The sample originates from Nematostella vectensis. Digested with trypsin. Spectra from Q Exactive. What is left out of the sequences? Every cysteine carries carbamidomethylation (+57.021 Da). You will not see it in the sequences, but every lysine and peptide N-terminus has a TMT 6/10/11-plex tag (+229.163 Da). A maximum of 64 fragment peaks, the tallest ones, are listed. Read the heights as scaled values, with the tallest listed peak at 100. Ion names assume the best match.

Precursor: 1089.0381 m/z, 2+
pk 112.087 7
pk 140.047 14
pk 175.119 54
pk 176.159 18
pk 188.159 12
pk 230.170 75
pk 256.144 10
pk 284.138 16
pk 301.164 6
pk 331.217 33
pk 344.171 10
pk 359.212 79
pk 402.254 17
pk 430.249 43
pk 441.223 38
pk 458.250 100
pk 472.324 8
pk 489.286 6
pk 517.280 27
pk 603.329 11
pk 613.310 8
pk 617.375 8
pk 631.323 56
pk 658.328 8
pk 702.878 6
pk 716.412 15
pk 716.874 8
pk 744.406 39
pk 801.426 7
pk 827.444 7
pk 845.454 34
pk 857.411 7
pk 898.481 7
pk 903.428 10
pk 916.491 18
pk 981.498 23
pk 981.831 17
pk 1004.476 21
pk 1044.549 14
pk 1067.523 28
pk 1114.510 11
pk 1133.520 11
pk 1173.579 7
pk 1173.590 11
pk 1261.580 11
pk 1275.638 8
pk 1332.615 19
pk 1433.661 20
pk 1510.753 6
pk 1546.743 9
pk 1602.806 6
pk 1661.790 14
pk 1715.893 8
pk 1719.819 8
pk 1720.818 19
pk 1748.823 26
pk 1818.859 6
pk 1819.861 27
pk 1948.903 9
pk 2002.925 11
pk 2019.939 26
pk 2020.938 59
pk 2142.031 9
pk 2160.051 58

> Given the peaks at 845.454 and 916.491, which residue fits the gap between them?
The difference is 71.037, which corresponds to alanine (A), residue mass 71.037.

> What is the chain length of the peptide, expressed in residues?
The peptide is 18 residues long.

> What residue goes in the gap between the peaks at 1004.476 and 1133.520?
The spacing of 129.044 matches glutamate (E), whose residue mass is 129.043.

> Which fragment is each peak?
112.087 (R-NH3 immonium), 175.119 (y1+), 230.170 (cleaved tag), 256.144 (int PW-CO), 284.138 (int PW), 331.217 (a1+), 344.171 (y2-NH3+), 359.212 (b1+), 402.254 (a2+), 430.249 (b2+), 441.223 (y3-NH3+), 458.250 (y3+), 489.286 (a3+), 517.280 (b3+), 603.329 (a4+), 613.310 (b4-H2O+), 631.323 (b4+), 658.328 (y5+), 716.412 (a5+), 744.406 (b5+), 827.444 (b6-H2O+), 845.454 (b6+), 898.481 (b7-H2O+), 903.428 (y8+), 916.491 (b7+), 1004.476 (y9+), 1044.549 (b8+), 1133.520 (y10+), 1173.590 (b9+), 1261.580 (y11+), 1332.615 (y12+), 1433.661 (y13+), 1546.743 (y14+), 1719.819 (b15+), 1818.859 (y17+)

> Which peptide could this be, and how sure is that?
EASNLTAQETGSTAEPWR (confidence 0.99)

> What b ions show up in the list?
b1, b2, b3, b4, b5, b6, b7, b8, b9 and b15.

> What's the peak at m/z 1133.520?
The peak at m/z 1133.520 is y10+: the last 10 residues (ETGSTAEPWR), charge 1+.

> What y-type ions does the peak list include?
y1, y3, y5, y8, y9, y10, y11, y12, y13, y14 and y17.